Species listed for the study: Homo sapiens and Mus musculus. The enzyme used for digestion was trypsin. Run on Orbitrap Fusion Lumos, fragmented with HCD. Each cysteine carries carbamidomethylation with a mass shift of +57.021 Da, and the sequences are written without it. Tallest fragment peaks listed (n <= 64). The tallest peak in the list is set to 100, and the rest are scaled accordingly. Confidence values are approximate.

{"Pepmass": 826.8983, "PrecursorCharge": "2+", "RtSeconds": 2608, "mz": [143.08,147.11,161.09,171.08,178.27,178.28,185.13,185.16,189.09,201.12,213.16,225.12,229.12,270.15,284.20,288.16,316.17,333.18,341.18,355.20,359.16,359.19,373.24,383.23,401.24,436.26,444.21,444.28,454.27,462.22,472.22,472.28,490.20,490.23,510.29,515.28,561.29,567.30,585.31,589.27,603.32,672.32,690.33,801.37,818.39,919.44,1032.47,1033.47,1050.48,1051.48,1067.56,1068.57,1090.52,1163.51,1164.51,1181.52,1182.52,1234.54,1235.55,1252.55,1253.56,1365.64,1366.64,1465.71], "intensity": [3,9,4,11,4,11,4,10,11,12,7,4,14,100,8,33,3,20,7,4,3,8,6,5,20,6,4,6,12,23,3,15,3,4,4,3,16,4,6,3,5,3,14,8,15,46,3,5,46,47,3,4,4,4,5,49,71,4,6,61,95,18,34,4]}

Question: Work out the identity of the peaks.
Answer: 147.11 is y1 +K, 333.18 is y3 +GE, 462.22 is y4 +E, 561.29 is y5 +V, 690.33 is y6 +E, 818.39 is y7 +Q, 919.44 is y8 +T, 1050.48 is y9 +M, 1181.52 is y10 +M, 1252.55 is y11 +A, 1365.64 is y12 +I, 189.09 is b2 +ST, 288.16 is b3 +V, 401.24 is b4 +I, 472.28 is b5 +A, 603.32 is b6 +M, 444.21 is y4-H2O, 672.32 is y6-H2O, 801.37 is y7-NH3, 1032.47 is y9-H2O, 1163.51 is y10-H2O, 1234.54 is y11-H2O, 171.08 is b2-H2O, 270.15 is b3-H2O, 383.23 is b4-H2O, 454.27 is b5-H2O, 585.31 is b6-H2O, 161.09 is a2, 373.24 is a4, 444.28 is a5, 185.13 is int. IA, 185.16 is int. VI-CO, 201.12 is int. TV, 213.16 is int. VI, 229.12 is int. EV, 284.20 is int. VIA, 316.17 is int. IAM, 359.16 is int. TQE, 490.20 is int. MTQE, 1051.48 is y9 isotope, 1164.51 is y10-H2O isotope, 1182.52 is y10 isotope

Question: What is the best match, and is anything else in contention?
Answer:
1. STVIAMMTQEVEGEK [99%]

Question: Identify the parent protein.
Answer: Tyrosine-protein phosphatase non-receptor type 13 (PTPN13, Q12923, Homo sapiens), residues 2302 to 2316 (shared; other genes: 1).